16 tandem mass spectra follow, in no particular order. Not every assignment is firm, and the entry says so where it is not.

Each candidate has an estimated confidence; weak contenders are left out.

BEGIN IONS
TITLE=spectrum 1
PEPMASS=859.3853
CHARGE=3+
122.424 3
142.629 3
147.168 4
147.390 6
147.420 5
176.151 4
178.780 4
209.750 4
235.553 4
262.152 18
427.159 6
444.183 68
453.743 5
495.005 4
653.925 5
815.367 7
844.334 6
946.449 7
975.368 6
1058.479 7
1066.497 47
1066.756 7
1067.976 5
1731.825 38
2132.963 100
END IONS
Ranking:
1. RGDDPGMDMPTTAAGRPSNWAESR isolated at M+1 (0.60)
Precursor neutral mass: 2575.134 Da (M+1 peak)
Peaks accounted for: y2 = 262.152; y8 = 946.449; y16 = 1731.825; y20^2 = 1066.497; b4 = 444.183; b8 = 844.334; b9 = 975.368; b16^2 = 815.367; b4-17 = 427.159

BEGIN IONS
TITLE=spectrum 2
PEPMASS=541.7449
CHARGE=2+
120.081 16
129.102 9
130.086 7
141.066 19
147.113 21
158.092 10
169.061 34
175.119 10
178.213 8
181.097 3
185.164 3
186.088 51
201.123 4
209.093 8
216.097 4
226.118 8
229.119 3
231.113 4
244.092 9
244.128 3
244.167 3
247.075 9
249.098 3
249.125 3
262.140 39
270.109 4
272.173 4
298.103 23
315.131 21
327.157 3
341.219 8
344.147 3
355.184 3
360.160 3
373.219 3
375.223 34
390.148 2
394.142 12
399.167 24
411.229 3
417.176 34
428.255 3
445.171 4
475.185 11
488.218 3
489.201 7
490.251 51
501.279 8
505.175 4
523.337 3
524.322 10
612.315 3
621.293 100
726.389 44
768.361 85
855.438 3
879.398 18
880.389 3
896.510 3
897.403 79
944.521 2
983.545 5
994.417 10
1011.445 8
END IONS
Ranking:
1. ANEFMDLDK (0.99)
PTMs: none; Backbone bonds with an ion: 8 of 8; Precursor neutral mass: 1081.475 Da
Peaks accounted for: y1 = 147.113; y2 = 262.140; y3 = 375.223; y4 = 490.251; y5 = 621.293; y6 = 768.361; y7 = 897.403; y8 = 1011.445; b2 = 186.088; b3 = 315.131; y1-18 = 129.102; y1-17 = 130.086; y2-18 = 244.128; y7-18 = 879.398; y8-17 = 994.417; b2-17 = 169.061; b3-17 = 298.103; b4-17 = 445.171; a2 = 158.092; int DL-28 = 201.123; int NE-28 = 216.097; int DL = 229.119; int NE = 244.092; int MD = 247.075; int DLD = 344.147; int MDL = 360.160; int FMD = 394.142; int MDLD = 475.185; imm. F = 120.081

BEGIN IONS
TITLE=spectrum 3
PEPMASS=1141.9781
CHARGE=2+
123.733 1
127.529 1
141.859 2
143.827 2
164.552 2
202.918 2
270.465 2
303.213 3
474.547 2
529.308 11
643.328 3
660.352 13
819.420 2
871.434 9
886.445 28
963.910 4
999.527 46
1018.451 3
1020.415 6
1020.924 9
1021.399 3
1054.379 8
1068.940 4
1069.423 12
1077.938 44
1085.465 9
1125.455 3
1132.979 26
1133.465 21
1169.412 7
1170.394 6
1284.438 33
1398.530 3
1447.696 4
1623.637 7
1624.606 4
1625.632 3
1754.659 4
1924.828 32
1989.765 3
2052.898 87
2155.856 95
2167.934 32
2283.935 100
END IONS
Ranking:
1. DDGSFYEFGEDIPEMPERK plus a sodium ion in place of a proton (+21.982 Da), site not determined (0.90)
Taxon: Trichoplusia ni; Precursor neutral mass: 2281.942 Da
Peaks accounted for: y2 = 303.213; y4 = 529.308; y5 = 660.352; y7 = 886.445; y8 = 999.527; y12 = 1447.696; y17 = 2052.898; y18 = 2167.934; b10 = 1169.412; b11 = 1284.438; b14 = 1623.637; b15 = 1754.659; b18^2 = 1068.940; y5-17 = 643.328; y17-17^2 = 1018.451; precursor-18^2 = 1132.979; precursor-17^2 = 1133.465

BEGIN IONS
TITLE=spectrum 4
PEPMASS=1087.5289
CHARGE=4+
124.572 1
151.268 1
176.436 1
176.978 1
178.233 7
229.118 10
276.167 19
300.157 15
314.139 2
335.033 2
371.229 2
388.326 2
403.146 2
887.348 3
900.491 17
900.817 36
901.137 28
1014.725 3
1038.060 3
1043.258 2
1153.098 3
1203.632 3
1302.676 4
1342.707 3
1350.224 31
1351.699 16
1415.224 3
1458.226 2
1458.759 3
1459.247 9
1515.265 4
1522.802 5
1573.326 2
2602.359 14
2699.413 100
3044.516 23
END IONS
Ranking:
1. LDAVSEDADGETVESEPPVTTEHTVRPNPVTNVEQLVDTR isolated at M+1 (0.90)
PTMs: none; Backbone bonds with an ion: 10 of 39; Taxon: Trichoplusia ni; Precursor neutral mass: 4346.086 Da (M+1 peak)
Peaks accounted for: y2 = 276.167; y18^2 = 1038.060; y20^2 = 1153.098; y21^2 = 1203.632; y23 = 2602.359; y24 = 2699.413; y24^2 = 1350.224; y24^3 = 900.491; y26^2 = 1458.226; y27 = 3044.516; b2 = 229.118; b3 = 300.157; int SEDA = 403.146

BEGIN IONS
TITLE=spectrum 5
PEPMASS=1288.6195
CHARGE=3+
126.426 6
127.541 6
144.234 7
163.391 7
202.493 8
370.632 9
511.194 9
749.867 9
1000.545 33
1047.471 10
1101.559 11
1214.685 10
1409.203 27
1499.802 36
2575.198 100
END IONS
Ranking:
1. NLGGESSSSIDPGSGLASMMPGVMTPGMLTPSGDLDLRK isolated at M+1 (0.60)
Precursor neutral mass: 3862.837 Da (M+1 peak)
Peaks accounted for: y9 = 1000.545; y11 = 1214.685; y14 = 1499.802; b11 = 1047.471

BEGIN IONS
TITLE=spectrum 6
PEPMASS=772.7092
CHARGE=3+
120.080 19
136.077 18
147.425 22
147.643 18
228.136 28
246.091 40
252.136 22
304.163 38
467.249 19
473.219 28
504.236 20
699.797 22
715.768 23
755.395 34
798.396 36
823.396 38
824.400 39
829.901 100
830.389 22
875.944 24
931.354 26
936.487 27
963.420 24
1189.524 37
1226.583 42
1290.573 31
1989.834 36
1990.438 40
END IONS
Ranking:
1. MNLNLAPATVTGSM[Oxidation]THLAGDER isolated at M+1 (0.90)
PTMs: oxidation on M14; Backbone bonds with an ion: 6 of 21; Taxon: Trichoplusia ni; Precursor neutral mass: 2315.106 Da (M+1 peak)
Peaks accounted for: y2 = 304.163; y11 = 1189.524; y12 = 1290.573; y16^2 = 829.901; b2 = 246.091; b4 = 473.219; y12-64 = 1226.583; b17-18^2 = 875.944

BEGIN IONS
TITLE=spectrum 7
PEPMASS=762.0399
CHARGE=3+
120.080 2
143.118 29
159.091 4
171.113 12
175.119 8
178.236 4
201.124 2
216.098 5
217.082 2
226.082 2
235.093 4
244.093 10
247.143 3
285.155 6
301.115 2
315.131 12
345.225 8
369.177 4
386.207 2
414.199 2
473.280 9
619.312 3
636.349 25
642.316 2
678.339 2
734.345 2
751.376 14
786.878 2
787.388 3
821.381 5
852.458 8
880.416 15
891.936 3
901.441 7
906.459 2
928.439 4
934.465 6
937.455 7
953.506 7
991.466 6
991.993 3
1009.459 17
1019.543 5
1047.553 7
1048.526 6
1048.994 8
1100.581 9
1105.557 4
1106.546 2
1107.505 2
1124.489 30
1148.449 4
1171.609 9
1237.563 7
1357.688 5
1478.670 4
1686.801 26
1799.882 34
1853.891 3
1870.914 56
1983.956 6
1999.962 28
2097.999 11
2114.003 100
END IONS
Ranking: no reliable match
Precursor neutral mass: 2283.098 Da

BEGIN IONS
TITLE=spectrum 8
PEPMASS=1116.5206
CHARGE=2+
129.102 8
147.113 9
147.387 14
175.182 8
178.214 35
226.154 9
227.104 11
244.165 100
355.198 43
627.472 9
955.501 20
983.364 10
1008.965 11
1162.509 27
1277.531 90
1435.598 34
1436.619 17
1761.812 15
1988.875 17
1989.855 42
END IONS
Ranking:
1. TDVDMDRTEVN[Deamidated]GTPEVVEPK (0.90)
PTMs: deamidation on N11; Backbone bonds with an ion: 5 of 19; Taxon: Trichoplusia ni; Precursor neutral mass: 2231.027 Da
Peaks accounted for: y1 = 147.113; y2 = 244.165; y9 = 955.501; b10 = 1162.509; b11 = 1277.531; b13 = 1435.598; b18 = 1988.875; y1-18 = 129.102; y2-18 = 226.154; y3-18 = 355.198; int PE = 227.104

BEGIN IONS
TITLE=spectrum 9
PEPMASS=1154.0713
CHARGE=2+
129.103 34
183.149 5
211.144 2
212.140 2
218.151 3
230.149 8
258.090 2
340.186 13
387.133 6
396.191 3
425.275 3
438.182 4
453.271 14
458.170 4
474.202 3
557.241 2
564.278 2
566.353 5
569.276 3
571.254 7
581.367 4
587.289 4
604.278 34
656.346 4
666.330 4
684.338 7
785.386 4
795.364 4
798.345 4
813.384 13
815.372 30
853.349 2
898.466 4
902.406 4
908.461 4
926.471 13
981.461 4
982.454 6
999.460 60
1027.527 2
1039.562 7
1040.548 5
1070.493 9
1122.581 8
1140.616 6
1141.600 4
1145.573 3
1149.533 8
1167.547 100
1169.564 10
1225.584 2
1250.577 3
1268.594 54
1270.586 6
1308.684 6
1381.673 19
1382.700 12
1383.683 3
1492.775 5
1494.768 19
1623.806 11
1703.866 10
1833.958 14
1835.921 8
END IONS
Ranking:
1. C[Pyro-carbamidomethyl]TTKPIEIITPAPSPNPC[Carbamidomethyl]EAK (0.70)
Precursor neutral mass: 2306.128 Da
Peaks accounted for: y2 = 218.151; y5 = 604.278; y7 = 815.372; y8 = 902.406; y9 = 999.460; y10 = 1070.493; y11 = 1167.547; y12 = 1268.594; y13 = 1381.673; y14 = 1494.768; y15 = 1623.806; y17 = 1833.958; b4 = 474.202; b5 = 571.254; b6 = 684.338; b7 = 813.384; b8 = 926.471; b9 = 1039.562; b12 = 1308.684; b14 = 1492.775; b16 = 1703.866; y1-18 = 129.103; y7-17 = 798.345; y9-18 = 981.461; y11-18 = 1149.533; y12-18 = 1250.577; b6-18 = 666.330; b7-18 = 795.364; b8-18 = 908.461; b10-18 = 1122.581; a6 = 656.346; a7 = 785.386; precursor-17^2 = 1145.573; int PI-28 = 183.149; int PI = 211.144; int TK-18 = 212.140; int TK = 230.149; int PC[Carbamidomethyl] = 258.090; int PIE = 340.186; int PC[Carbamidomethyl]E = 387.133; int PSPN = 396.191; int IITP = 425.275; int PIEI = 453.271; int PC[Carbamidomethyl]EA = 458.170; int PAPSPN = 564.278; int PIEII = 566.353

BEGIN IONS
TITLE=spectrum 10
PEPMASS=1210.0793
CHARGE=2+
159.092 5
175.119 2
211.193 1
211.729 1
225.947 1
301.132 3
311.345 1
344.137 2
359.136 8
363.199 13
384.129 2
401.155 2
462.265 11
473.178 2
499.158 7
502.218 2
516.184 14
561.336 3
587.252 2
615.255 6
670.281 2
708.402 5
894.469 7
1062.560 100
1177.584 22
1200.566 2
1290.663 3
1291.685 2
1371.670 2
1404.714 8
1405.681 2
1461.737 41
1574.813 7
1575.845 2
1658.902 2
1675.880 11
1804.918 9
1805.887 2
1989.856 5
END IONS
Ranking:
1. [Carbamyl]-NWGDVETLGNLDPAGEFVVSTR (0.80)
Precursor neutral mass: 2418.144 Da
Peaks accounted for: y1 = 175.119; y3 = 363.199; y4 = 462.265; y5 = 561.336; y6 = 708.402; y8 = 894.469; y10 = 1062.560; y11 = 1177.584; y12 = 1290.663; y13 = 1404.714; y14 = 1461.737; y15 = 1574.813; y16 = 1675.880; y17 = 1804.918; b2 = 344.137; b3 = 401.155; b4 = 516.184; b5 = 615.255; b3-17 = 384.129; b4-17 = 499.158; int WGD = 359.136; imm. W = 159.092

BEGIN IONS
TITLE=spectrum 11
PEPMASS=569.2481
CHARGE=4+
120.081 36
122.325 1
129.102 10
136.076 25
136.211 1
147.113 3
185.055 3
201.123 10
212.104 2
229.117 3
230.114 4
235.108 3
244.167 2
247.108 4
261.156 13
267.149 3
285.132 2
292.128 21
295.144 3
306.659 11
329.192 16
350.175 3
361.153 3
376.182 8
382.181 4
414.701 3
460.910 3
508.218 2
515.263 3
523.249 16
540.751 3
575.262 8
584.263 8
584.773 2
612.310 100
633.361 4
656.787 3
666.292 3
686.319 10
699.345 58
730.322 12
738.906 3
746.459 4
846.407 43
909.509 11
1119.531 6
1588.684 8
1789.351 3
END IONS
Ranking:
1. TQFHTVNHDSYEEYFN[Deamidated]NK (0.95)
PTMs: deamidation on N16; Backbone bonds with an ion: 10 of 17; Taxon: Trichoplusia ni; Precursor neutral mass: 2272.963 Da
Peaks accounted for: y1 = 147.113; y2 = 261.156; y3 = 376.182; y4 = 523.249; y5 = 686.319; b2 = 230.114; b7^2 = 414.701; b9^2 = 540.751; b10^2 = 584.263; b12^2 = 730.322; b13 = 1588.684; y1-18 = 129.102; b2-18 = 212.104; b10-18^2 = 575.262; b11-18^2 = 656.787; imm. F = 120.081; imm. Y = 136.076

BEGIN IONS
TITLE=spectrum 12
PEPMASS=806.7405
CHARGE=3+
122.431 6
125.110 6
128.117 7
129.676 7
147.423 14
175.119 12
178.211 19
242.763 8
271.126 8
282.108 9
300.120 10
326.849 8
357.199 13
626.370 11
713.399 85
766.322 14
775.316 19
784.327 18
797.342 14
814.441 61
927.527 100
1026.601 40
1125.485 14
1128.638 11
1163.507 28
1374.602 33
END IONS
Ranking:
1. PSDPAWHTAEAQTVITPQLEAR (0.90)
PTMs: none; Backbone bonds with an ion: 7 of 21; Taxon: Trichoplusia ni; Precursor neutral mass: 2417.200 Da
Peaks accounted for: y1 = 175.119; y6 = 713.399; y6^2 = 357.199; y7 = 814.441; y8 = 927.527; y9 = 1026.601; b3 = 300.120; b11 = 1163.507; b3-18 = 282.108; b13-18 = 1374.602

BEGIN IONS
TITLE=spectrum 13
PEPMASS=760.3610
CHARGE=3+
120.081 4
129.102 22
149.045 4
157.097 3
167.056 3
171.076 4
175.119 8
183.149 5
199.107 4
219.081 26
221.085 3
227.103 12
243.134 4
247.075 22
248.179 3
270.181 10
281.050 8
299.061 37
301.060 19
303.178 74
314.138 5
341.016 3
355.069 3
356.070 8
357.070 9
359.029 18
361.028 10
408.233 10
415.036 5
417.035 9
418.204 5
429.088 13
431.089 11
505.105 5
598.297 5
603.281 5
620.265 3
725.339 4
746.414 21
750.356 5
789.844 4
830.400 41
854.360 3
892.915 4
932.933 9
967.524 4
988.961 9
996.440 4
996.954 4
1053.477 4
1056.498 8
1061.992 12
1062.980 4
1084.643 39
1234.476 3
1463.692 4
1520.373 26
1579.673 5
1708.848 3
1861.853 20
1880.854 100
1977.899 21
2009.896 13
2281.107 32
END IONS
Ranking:
1. GVLEPAQVFPFPEPLSDDQR, carrying a calcium ion in place of two protons (+37.947 Da) at an undetermined site (0.40)
Precursor neutral mass: 2278.061 Da
Peaks accounted for: y1 = 175.119; y2 = 303.178; y3 = 418.204; y5 = 620.265; y7 = 830.400; y16 = 1880.854; y17 = 2009.896; y18^2 = 1061.992; b2 = 157.097; b3 = 270.181; b17 = 1861.853; y17-18^2 = 996.440; y18-17^2 = 1053.477; a2 = 129.102; int EP-28 = 199.107; int EP = 227.103; int LE = 243.134; imm. F = 120.081

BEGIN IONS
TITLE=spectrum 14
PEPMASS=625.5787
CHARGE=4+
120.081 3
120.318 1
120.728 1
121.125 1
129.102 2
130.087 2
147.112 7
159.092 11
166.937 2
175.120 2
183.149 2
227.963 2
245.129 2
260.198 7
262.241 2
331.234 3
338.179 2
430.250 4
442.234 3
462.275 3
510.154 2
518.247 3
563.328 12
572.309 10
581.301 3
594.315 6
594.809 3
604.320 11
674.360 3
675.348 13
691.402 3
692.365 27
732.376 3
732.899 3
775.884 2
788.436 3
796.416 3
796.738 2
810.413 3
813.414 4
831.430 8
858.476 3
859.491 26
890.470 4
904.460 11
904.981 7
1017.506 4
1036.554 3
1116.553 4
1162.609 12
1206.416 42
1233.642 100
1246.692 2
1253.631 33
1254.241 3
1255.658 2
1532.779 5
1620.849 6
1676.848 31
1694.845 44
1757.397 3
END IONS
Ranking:
1. IFREELNN[Deamidated]VHPISSGLETMALK (0.65)
2. IFREELN[Deamidated]NVHPISSGLETMALK (0.35)
Too few site-determining ions to place the modification firmly.
Precursor neutral mass: 2498.286 Da
Peaks accounted for for the first candidate: y1 = 147.112; y2 = 260.198; y3 = 331.234; y4 = 462.275; y5 = 563.328; y6 = 692.365; y10 = 1036.554; y12 = 1246.692; b5 = 675.348; b5^2 = 338.179; b6 = 788.436; b8 = 1017.506; b9 = 1116.553; b10 = 1253.631; b12^2 = 732.376; b15 = 1694.845; b16^2 = 904.460; y1-18 = 129.102; y1-17 = 130.087; y6-18 = 674.360; y14-18^2 = 732.899; b13-18 = 1532.779; b14-18^2 = 810.413; b15-18 = 1676.848; int LNN[Deamidated]V = 442.234; imm. F = 120.081

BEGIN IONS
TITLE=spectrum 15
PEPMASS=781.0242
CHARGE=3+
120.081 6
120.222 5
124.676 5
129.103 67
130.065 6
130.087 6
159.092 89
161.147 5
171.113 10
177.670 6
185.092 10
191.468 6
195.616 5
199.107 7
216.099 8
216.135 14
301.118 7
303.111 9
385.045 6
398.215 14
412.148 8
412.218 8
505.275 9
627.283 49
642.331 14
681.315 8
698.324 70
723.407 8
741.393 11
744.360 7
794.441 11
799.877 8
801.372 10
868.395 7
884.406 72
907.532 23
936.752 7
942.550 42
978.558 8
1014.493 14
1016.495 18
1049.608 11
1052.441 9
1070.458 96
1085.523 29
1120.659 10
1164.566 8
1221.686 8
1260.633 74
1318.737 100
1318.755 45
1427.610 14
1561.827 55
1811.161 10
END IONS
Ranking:
1. SKN[Deamidated]GGAEVGLGNWGEWAGGDHNK (0.80)
Precursor neutral mass: 2340.051 Da
Peaks accounted for: y3 = 398.215; y6 = 627.283; y7 = 698.324; y8 = 884.406; y10 = 1070.458; y13 = 1427.610; b2 = 216.135; b8 = 744.360; b9 = 801.372; b12 = 1085.523; y1-18 = 129.103; y1-17 = 130.087; y10-18 = 1052.441; b2-17 = 199.107; int GL = 171.113; imm. W = 159.092

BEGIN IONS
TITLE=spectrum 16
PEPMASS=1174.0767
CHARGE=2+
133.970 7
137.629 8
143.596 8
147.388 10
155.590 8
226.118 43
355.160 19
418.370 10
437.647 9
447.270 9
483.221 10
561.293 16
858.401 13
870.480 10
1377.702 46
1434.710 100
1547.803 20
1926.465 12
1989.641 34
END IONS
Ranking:
1. GMQPQEQLGPYTNELVDGEIK isolated at M+1 (0.60)
Precursor neutral mass: 2346.139 Da (M+1 peak)
Peaks accounted for: y5 = 561.293; y12 = 1377.702; y13 = 1434.710; y14 = 1547.803; int QP = 226.118; int PQE = 355.160; int QPQE = 483.221

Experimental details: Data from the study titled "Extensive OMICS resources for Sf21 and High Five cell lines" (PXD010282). Species in the dataset: Spodoptera frugiperda and Trichoplusia ni. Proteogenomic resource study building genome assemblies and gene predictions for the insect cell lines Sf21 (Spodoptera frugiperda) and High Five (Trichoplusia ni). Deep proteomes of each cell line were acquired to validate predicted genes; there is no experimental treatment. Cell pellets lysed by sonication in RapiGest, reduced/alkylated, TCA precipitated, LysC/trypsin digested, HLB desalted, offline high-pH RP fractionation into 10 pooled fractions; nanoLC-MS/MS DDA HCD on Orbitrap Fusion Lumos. Digested with trypsin. Charge deconvolution was applied to those fragments whose charge was readable.